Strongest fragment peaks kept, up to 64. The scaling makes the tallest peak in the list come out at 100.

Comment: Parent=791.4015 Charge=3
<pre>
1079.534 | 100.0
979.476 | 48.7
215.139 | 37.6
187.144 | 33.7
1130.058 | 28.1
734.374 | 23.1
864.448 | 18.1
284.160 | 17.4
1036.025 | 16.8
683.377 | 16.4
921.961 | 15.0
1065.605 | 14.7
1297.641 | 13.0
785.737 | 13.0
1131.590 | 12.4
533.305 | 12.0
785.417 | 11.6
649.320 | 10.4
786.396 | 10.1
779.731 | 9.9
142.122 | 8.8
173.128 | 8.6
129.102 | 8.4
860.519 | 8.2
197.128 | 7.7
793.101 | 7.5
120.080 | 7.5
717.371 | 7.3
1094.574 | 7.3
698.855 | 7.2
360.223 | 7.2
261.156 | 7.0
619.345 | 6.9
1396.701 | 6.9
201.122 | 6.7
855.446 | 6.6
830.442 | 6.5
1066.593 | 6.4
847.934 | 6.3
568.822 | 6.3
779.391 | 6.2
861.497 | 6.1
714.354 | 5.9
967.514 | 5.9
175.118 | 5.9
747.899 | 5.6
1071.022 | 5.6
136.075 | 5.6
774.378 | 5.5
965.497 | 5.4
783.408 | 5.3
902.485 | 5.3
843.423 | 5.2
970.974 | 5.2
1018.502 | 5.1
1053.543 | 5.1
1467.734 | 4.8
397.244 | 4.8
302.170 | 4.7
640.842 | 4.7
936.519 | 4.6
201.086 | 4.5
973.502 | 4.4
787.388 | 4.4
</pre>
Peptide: ITSIDDFLAVSENHILEDVNK
Certainty: confident
Runners-up: nothing close
Monoisotopic mass: 2371.1907 Da
Error: -3.4 ppm
Share of listed intensity explained: 64%
Bonds covered: 13 of 20
Protein match: Catenin alpha-1 (CTNNA1, P35221)
Protein positions: 505-525
Precursor neutral mass: 2371.183 Da
Stretches of unproven order: F7-L8, S11-N13, H14-I15, L16-D18, N20-K21
Fragment annotation: 1079.534 y19^2, 979.476 y17^2, 215.139 b2, 187.144 a2, 1130.058 y20^2, 734.374 y13^2, 864.448 y15^2, 284.160 b3-H2O, 1036.025 y18^2, 921.961 y16^2, 1297.641 y11, 649.320 y11^2, 173.128 internal SI-CO, 129.102 y1-H2O, 197.128 b2-H2O, 120.080 F immonium, 717.371 y6, 698.855 y12^2, 360.223 y3, 261.156 y2, 1396.701 y12, 201.122 internal SI, 855.446 y15-H2O^2, 967.514 y8, 1071.022 y19-NH3^2, 1467.734 y13, 397.244 b4-H2O, 302.170 b3

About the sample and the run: Derived from Homo sapiens. Fragmentation = HCD.